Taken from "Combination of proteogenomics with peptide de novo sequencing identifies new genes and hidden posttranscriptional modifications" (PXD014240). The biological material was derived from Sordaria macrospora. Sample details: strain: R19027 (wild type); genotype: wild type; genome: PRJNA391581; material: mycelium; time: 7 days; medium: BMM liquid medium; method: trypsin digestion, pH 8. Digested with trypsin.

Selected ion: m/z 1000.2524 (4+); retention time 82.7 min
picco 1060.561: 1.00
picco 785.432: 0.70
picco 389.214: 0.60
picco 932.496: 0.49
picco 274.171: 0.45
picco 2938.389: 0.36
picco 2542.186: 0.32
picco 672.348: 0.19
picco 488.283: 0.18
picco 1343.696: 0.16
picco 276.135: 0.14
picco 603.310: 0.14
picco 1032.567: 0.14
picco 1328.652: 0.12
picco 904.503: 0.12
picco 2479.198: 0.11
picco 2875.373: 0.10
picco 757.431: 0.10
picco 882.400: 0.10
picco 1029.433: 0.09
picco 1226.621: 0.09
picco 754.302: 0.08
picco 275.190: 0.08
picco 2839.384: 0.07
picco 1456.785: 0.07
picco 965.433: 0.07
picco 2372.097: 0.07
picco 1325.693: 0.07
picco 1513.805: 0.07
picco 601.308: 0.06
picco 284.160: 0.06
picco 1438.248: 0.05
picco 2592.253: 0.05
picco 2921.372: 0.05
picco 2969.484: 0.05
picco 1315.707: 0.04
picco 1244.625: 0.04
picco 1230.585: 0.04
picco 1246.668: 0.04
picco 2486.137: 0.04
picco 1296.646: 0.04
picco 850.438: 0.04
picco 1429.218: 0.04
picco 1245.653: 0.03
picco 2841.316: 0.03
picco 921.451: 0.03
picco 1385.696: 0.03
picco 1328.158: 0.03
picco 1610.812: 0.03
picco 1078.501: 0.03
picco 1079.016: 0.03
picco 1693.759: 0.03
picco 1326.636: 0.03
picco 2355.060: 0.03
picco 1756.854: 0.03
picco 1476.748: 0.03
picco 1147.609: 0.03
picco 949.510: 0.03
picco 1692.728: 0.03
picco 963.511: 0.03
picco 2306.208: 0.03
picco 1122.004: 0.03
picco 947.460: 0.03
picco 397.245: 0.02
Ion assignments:
389.214 → y3 +DVR
488.283 → y4 +V
603.310 → y5 +D
754.302 → y6 +C(triox)
882.400 → y7 +K
1029.433 → y8 +M(ox)
1692.728 → y14
1078.501 → y19^2
1122.004 → y20^2 +S
2372.097 → y21 +E
2542.186 → y23 +GL
1328.158 → y24^2 +L
2938.389 → y27 +PSV
601.308 → b5
672.348 → b6 +A
785.432 → b7 +L
932.496 → b8 +F
1060.561 → b9 +Q
1244.625 → b11 +PS
1343.696 → b12 +V
1456.785 → b13 +L
1513.805 → b14 +G
2306.208 → b22
965.433 → y8-CH4SO
2355.060 → y21-NH3
2921.372 → y27-NH3
1226.621 → b11-H2O
1325.693 → b12-H2O
1245.653 → b24-H2O^2
1476.748 → b28-NH3^2
757.431 → a7
904.503 → a8
1032.567 → a9
1315.707 → a12
276.135 → int(FQ)
284.160 → int(PSV)
397.245 → int(PSVL)
Peptide matches:
  FRAPEALFQPSVLGLESGGIHVTTFNSIM(ox)KC(triox)DVDVR | highly likely, 90%
Mods: oxidation on M29 and trioxidation on C31 | Chemical formula: C175H277N47O56S2 | Monoisotopic mass: 3996.9714 Da | Intensity explained: 78% | Bonds covered: 19 of 35 | Neutral mass: 3996.980 Da